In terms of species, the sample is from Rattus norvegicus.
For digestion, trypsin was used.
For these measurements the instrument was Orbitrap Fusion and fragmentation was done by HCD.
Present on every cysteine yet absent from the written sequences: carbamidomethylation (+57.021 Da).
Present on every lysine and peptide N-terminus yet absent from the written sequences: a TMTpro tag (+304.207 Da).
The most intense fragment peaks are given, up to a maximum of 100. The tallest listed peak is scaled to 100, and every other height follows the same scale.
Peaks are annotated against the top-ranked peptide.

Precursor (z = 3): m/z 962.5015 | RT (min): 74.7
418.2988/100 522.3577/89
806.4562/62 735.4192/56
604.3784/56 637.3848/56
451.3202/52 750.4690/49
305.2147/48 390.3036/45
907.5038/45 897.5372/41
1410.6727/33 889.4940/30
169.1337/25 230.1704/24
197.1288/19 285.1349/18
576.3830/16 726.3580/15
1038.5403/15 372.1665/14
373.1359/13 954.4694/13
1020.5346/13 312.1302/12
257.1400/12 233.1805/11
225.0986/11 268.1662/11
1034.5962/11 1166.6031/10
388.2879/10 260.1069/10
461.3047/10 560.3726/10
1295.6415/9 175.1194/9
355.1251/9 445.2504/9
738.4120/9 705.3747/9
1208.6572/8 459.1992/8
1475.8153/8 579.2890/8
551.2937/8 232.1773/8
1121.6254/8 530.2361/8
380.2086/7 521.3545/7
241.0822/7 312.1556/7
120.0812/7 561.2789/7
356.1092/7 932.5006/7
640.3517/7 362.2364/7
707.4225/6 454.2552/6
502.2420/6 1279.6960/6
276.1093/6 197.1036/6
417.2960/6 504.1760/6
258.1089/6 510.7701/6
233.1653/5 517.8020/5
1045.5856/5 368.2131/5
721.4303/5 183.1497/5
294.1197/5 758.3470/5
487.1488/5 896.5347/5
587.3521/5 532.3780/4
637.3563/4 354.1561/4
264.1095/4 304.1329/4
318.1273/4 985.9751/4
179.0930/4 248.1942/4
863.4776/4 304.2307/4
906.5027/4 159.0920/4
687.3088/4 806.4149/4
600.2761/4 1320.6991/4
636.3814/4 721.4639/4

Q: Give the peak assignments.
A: 451.3202 -> y1, 522.3577 -> y2, 637.3848 -> y3, 750.4690 -> y4, 897.5372 -> y5, 1034.5962 -> y6, 517.8020 -> y6²⁺, 1121.6254 -> y7, 1208.6572 -> y8, 1279.6960 -> y9, 640.3517 -> y9²⁺, 1475.8153 -> y11, 738.4120 -> y11²⁺, 418.2988 -> b1, 604.3784 -> b2, 735.4192 -> b3, 806.4562 -> b4, 907.5038 -> b5, 1038.5403 -> b6, 1166.6031 -> b7, 1295.6415 -> b8, 1410.6727 -> b9, 889.4940 -> b5-H2O, 1020.5346 -> b6-H2O, 985.9751 -> b15-H2O²⁺, 390.3036 -> a1, 576.3830 -> a2, 707.4225 -> a3, 169.1337 -> int. PV-CO, 197.1036 -> int. SH-CO, 197.1288 -> int. PV, 225.0986 -> int. SH, 257.1400 -> int. HF-CO, 258.1089 -> int. QE, 260.1069 -> int. MQ, 268.1662 -> int. PVA, 285.1349 -> int. HF, 294.1197 -> int. SSH-H2O, 304.1329 -> int. MAT, 312.1302 -> int. SSH, 312.1556 -> int. DPV, 318.1273 -> int. WM, 354.1561 -> int. SHF-H2O, 355.1251 -> int. QED-H2O, 372.1665 -> int. SHF, 373.1359 -> int. QED, 459.1992 -> int. SSHF, 504.1760 -> int. MQED, 579.2890 -> int. PVASSH, 120.0812 -> immonium F, 159.0920 -> immonium W, 305.2147 -> intact tag

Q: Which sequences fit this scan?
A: LWMATMQEDPVASSHFIDAK
Match confidence: confident, 99%

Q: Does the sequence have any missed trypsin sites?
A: None were missed.